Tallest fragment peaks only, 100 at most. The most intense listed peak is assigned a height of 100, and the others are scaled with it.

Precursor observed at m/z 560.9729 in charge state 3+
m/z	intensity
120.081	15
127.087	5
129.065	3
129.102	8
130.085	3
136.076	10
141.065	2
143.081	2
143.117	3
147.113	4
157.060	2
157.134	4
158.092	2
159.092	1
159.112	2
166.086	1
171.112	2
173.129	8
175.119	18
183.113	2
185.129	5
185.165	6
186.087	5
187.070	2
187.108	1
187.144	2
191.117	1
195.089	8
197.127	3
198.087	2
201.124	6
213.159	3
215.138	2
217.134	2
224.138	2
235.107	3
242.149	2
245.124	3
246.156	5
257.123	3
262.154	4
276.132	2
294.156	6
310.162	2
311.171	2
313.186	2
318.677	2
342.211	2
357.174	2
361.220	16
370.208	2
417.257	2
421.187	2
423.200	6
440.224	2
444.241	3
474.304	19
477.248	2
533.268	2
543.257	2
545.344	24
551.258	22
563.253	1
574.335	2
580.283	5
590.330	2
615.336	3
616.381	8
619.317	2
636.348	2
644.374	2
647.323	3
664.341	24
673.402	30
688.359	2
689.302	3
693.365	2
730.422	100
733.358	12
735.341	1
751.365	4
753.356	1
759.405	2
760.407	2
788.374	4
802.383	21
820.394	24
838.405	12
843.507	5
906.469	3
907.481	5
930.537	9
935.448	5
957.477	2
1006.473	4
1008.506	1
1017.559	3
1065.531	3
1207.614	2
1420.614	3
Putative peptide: GHVEQLSSLGGAALVSR
Confidence: near certain, 99%
PTMs: none
Formula: C71H121N23O24
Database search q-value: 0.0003
Order not shown by the fragments: G1-H2
Fragment matches: y_8 730.422, y_7 673.402, b_6 664.341, b_8-H2O 820.394, y_5 545.344, b_5 551.258, y_4 474.304, y_1 175.119, y_3 361.220, b_8 838.405, b_7-H2O 733.358, y_10 930.537, internal-LS-CO 173.129, y_6 616.381, b_2 195.089, b_3 294.156, internal-LV-CO 185.165, internal-LS 201.124, b_4 423.200, internal-GGA 186.087, y_9 843.507, internal-AL 185.129, internal-AL-CO 157.134, b_7 751.365, y_2 262.154, b_6-NH3 647.323, y_11 1017.559, b_11 1065.531, y_2-NH3 245.124, internal-LG-CO 143.117, internal-GGAA 257.123, internal-GA 129.065, internal-LV 213.159, internal-QL 242.149, b_5++ 276.132, y_1-NH3 158.092, internal-LG 171.112, internal-VS-CO 159.112, internal-GAAL 313.186, b_11++ 533.268, internal-LS-H2O 183.113, internal-AA 143.081, b_13 1207.614, a_6 636.348, internal-VS 187.108, b_10 1008.506

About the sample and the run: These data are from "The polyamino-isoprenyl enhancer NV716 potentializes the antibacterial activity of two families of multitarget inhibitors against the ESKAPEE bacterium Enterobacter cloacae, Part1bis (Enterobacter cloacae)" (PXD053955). Sample origin: Enterobacter cloacae. Sample conditions: strain: ATCC 23355; material: cell lysate; extract: streptavidin enrichment of click-labelled proteins. Protease for the digest: trypsin. Measured on Q Exactive Plus. Processing: isotope clusters collapsed and converted to charge 1; other peaks left as measured.